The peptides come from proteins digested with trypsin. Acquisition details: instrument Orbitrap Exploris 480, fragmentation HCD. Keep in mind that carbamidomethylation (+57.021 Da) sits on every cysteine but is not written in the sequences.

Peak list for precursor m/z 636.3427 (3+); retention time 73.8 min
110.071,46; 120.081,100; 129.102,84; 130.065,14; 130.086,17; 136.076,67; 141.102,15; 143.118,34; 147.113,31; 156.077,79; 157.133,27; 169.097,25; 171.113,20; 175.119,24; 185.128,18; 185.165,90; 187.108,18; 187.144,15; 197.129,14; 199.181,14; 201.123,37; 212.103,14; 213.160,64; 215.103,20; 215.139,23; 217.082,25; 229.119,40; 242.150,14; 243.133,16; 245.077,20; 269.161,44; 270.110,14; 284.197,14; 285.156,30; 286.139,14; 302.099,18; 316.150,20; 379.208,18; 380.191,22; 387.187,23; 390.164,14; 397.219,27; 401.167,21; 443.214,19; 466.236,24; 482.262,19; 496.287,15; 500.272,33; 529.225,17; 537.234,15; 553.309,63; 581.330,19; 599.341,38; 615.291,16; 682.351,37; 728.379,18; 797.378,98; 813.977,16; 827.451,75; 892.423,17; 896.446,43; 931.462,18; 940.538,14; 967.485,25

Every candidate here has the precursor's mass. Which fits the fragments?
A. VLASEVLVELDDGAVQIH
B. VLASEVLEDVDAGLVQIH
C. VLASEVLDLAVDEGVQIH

C, that is, VLASEVLDLAVDEGVQIH.

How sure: 0.99
Annotation: 110.071 immonium H; 143.118 int AV-CO; 156.077 y_1; 157.133 int LA-CO; 171.113 int AV; 185.128 int LA; 185.165 a_2; 187.108 int VD-CO; 201.123 int EV-CO; 213.160 b_2; 215.103 int VD; 217.082 int SE; 229.119 int EV; 242.150 int QI; 245.077 int DE; 269.161 y_2; 284.197 b_3; 285.156 int GVQ; 286.139 int AVD; 302.099 int DEG; 316.150 int SEV; 379.208 y_3-H2O; 380.191 y_3-NH3; 387.187 int ASEV; 397.219 y_3; 401.167 int VDEG; 482.262 b_5-H2O; 496.287 y_4; 500.272 b_5; 553.309 y_5; 581.330 b_6-H2O; 599.341 b_6; 682.351 y_6; 797.378 y_7; 827.451 b_8; 896.446 y_8; 940.538 b_9; 967.485 y_9